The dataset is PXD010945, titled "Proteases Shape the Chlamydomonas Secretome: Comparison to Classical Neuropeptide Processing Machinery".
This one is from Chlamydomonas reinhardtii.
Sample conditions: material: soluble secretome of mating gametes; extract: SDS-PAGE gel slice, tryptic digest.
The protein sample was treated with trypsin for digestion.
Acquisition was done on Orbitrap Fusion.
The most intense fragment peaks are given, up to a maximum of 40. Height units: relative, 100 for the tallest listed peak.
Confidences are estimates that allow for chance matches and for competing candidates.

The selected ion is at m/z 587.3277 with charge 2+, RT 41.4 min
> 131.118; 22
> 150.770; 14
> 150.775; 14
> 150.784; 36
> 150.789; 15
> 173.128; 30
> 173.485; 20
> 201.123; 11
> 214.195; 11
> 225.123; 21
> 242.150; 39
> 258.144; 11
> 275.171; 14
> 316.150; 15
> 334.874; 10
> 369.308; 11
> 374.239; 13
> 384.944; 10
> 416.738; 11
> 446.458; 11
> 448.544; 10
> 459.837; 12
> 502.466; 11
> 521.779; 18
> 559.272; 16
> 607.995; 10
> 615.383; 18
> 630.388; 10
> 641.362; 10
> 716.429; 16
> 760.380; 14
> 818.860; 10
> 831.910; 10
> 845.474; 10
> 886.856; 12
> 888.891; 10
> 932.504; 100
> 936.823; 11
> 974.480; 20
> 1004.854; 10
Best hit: LQSETGLAVQK (prob. 99%)
Molecular formula: C50H88N14O18
Monoisotopic mass: 1172.6401 Da
Bonds covered: 6 of 10
From protein: V-type proton ATPase subunit G (CHLRE_11g468550v5, A8JC42)
Protein positions: 75-85
Taxon: Chlamydomonas reinhardtii
Ions assigned:
275.171  y2
374.239  y3
615.383  y6
716.429  y7
845.474  y8
932.504  y9
242.150  b2
559.272  b5
258.144  y2-17
521.779  y10-18^2+
225.123  b2-17